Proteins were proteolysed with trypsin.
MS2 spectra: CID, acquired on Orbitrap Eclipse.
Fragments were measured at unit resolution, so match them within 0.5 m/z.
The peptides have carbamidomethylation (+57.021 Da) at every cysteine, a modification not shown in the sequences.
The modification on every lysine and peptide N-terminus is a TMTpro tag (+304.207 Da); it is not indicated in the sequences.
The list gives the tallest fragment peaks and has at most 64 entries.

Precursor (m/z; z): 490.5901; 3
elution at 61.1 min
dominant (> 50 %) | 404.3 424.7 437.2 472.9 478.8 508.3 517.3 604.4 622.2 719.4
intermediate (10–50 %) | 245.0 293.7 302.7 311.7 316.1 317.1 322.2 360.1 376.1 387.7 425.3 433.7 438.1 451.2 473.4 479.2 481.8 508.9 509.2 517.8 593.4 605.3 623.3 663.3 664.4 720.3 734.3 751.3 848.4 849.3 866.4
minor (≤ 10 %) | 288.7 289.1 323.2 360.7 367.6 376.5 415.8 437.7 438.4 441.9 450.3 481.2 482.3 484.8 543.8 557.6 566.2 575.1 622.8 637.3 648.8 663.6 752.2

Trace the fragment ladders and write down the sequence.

Neutral precursor mass: 1468.748 Da, from m/z 490.5901 at charge 3+.

y ladder (C-terminus first), start = water + proton (19.018):
y2 322.2: +303.2 = a gap consistent with F + R, or M(+15.99) + R
y3 437.2: +115.0 = D
y4 508.3: +71.1 = A
y5 622.2: +113.9 = N
y6 751.3: +129.1 = E
y7 866.4: +115.1 = D
Interval from the last y ion to the full peptide (MH+): 603.4 = a gap consistent with L/I + W, after taking off the terminal +304.21

The b ladder begins at 1.007 (a proton) and is read from the N-terminus:
b1 404.3: +403.3 = V with the terminal +304.21
b3 604.4: +200.1 = a gap consistent with A + E, or L/I + S, or T + V
b4 719.4: +115.0 = D

Combined: V<200.1>DENAD<303.2>. These steps give only the mass of each gap.

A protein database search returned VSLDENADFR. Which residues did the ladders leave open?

SL weighs 200.116, for the gap of 200.1.
FR weighs 303.170, for the gap of 303.2.
Total: 1468.748 Da calculated, 1468.748 Da from the precursor.

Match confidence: 0.99
Peak annotations:
y5-18^2+ or b3^2+: 302.7
y5^2+: 311.7
y2: 322.2
y6^2+: 376.1
b1: 404.3
b5-18^2+: 415.8
b5^2+: 424.7
y7^2+: 433.7
y3: 437.2
b6-18^2+: 472.9
b6^2+: 481.8
parent-18^3+: 484.8
y4: 508.3
b7^2+: 517.3
b8^2+: 575.1
b3: 604.4
b3 M+1: 605.3
y5: 622.2
b9^2+: 648.8
b4: 719.4
b4 M+1: 720.3
y6-17: 734.3
y6: 751.3
y6 M+1: 752.2
b5 or y7-18: 848.4
y7: 866.4